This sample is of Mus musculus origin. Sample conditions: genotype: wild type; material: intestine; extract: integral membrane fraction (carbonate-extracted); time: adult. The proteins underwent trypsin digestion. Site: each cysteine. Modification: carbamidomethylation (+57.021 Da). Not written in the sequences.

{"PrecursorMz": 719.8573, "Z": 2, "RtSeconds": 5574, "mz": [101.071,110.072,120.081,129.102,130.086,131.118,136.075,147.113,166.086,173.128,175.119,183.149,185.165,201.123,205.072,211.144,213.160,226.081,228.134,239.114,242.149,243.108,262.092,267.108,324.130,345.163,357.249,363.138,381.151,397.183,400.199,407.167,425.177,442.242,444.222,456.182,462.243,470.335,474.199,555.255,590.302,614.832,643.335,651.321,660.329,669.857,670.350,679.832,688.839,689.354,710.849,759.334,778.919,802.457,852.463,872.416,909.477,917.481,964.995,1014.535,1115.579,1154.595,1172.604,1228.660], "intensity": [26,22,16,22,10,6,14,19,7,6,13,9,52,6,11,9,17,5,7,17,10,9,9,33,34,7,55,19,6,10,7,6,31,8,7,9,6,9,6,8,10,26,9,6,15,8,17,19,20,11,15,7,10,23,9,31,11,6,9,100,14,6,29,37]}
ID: [Formyl]-THGTPDLVQWTR, favoured; or T[Formyl]HGTPDLVQWTR, outside chance
Too few site-determining ions to place the modification firmly.
Protein's organism: Mus musculus
Marked peaks for the first candidate:
Imm-Q	101.071
Imm-H	110.072
y1	175.119
a2	239.114
b2	267.108
b3	324.130
a4	397.183
b4-H2O	407.167
b4	425.177
y3	462.243
y4	590.302
p-H2O++	710.849
y6	802.457
y7	917.481
y8	1014.535
y9	1115.579
y10-H2O	1154.595
y10	1172.604